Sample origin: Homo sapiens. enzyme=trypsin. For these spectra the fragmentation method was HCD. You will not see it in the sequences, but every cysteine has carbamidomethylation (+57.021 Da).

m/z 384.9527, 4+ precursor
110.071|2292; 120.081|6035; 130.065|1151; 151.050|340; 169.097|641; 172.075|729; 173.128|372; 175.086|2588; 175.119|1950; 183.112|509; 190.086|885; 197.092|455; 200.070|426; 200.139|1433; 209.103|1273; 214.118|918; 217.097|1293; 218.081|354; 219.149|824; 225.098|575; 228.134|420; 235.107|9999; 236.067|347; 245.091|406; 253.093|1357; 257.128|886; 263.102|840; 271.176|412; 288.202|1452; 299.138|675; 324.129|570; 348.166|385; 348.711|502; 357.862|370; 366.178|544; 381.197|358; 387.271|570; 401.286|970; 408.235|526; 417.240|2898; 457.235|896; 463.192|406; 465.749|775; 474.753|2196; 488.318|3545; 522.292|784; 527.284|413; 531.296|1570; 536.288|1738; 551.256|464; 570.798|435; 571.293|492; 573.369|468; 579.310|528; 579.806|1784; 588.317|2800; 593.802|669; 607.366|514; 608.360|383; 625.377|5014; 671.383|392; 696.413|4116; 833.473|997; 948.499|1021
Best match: DFVNLDHAHSLLR, probability 99%
Modifications: none; Formula: C68H105N21O20; Backbone bonds with an ion: 11 of 12; From protein: Programmed cell death protein 2-like (PDCD2L, Q9BRP1); Residues whose order the peaks leave open: D1-F2
What each peak is:
imm H	110.071
imm F	120.081
y1	175.119
int(NL-CO)	200.139
int(HA)	209.103
int(VN)	214.118
int(HS)	225.098
int(NL)	228.134
a2	235.107
b2-H2O	245.091
int(DH)	253.093
b2	263.102
y2-NH3	271.176
y2	288.202
int(DHA)	324.129
y6 2+	348.711
int(LDH)	366.178
y3	401.286
y7-H2O 2+	408.235
y7 2+	417.240
y8-H2O 2+	465.749
y8 2+	474.753
y4	488.318
y9-H2O 2+	522.292
y9 2+	531.296
y10-H2O 2+	579.310
y10-NH3 2+	579.806
y10 2+	588.317
y5-H2O	607.366
y5	625.377
y6	696.413
y7	833.473
y8	948.499